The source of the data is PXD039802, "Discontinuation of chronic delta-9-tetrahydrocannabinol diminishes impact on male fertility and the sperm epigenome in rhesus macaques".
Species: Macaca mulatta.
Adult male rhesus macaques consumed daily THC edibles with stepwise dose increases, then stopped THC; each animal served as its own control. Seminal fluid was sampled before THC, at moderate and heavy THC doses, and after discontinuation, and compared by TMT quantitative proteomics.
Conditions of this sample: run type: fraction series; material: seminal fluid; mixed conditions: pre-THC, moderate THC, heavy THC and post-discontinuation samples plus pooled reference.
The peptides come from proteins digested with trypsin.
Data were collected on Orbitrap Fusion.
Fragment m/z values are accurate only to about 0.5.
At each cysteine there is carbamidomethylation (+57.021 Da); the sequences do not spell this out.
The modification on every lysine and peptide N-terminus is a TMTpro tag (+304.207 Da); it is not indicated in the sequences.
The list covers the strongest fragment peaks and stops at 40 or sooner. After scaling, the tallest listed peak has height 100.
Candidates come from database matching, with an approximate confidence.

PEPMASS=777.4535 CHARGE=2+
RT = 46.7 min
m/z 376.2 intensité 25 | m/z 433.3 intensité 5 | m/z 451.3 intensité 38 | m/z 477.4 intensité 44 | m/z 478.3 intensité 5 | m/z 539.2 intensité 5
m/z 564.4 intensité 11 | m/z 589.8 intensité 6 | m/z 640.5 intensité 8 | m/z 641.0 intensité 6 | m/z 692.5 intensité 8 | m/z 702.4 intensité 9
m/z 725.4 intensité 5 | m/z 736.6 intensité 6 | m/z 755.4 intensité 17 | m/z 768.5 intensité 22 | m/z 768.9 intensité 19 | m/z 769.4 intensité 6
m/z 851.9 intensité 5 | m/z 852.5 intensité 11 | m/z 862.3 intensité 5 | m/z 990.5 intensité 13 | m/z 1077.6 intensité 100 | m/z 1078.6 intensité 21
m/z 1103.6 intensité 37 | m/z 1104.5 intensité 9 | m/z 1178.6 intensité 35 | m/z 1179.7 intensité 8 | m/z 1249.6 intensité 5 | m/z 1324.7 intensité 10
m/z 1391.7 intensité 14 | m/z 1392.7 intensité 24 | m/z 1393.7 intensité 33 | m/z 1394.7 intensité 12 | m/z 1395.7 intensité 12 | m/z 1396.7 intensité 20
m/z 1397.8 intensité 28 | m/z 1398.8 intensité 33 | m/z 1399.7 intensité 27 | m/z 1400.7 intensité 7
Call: ATPQCQIK (confident, 99%)
Formula: C55[13C]14H118N14[15N]4O19S
Precursor error: +2.1 ppm
Cleavages seen: 6 of 7
Peptide ends: one end was not made by the enzyme
Labelled peaks: 1077.6 [y6+]; 477.4 [b2+]; 451.3 [y1+]; 1103.6 [b7+]; 1178.6 [y7+]; 376.2 [b1+]; 768.5 [precursor-H2O++]; 1078.6 [y6+ iso1]; 990.5 [b6+]; 852.5 [y4+]; 564.4 [y2+]; 702.4 [b4+]; 1104.5 [b7+ iso1]; 692.5 [y3+]; 1179.7 [y7+ iso1]; 589.8 [y7++]; 433.3 [y1-H2O+]; 862.3 [b5+]; 478.3 [b2+ iso1]; 539.2 [y6++]